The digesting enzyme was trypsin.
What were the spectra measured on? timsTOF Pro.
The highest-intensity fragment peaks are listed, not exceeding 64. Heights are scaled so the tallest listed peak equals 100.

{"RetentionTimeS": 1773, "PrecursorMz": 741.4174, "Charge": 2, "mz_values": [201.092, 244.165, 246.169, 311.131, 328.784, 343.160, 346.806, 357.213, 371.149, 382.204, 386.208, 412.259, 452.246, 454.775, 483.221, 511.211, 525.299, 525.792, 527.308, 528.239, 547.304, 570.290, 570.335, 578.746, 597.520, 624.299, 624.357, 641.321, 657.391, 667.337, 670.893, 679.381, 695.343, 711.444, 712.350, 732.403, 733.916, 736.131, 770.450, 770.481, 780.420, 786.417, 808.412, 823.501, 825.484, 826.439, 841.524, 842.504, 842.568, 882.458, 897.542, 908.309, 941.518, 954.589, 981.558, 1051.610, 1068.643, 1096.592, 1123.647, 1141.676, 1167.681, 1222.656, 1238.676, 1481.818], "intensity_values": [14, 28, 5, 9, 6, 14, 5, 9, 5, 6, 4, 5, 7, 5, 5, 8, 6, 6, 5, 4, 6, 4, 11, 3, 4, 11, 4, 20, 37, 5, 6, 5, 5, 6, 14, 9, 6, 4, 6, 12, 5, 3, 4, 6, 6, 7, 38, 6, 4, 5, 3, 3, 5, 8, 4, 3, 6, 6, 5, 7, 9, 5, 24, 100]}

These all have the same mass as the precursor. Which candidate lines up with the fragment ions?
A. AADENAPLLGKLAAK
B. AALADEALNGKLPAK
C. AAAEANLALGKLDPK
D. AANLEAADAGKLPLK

Result: C, AAAEANLALGKLDPK. Matches (b and y ions) = 0 for A, 0 for B, 14 for C and 4 for D.

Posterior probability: 99%
Matched peaks: y2 = 244.165, b4 = 343.160, KLD internal = 357.213, y8-H2O++ = 412.259, b6-NH3 = 511.211, b6 = 528.239, y11++ = 570.335, b7-NH3 = 624.299, b7 = 641.321, y6 = 657.391, b8-NH3 = 695.343, b8 = 712.350, precursor-H2O++ = 732.403, y7 = 770.481, b9-NH3 = 808.412, y8-H2O = 823.501, y8 = 841.524, b10 = 882.458, y9 = 954.589, y10-NH3 = 1051.610, y10 = 1068.643, b12 = 1123.647, b13 = 1238.676, precursor = 1481.818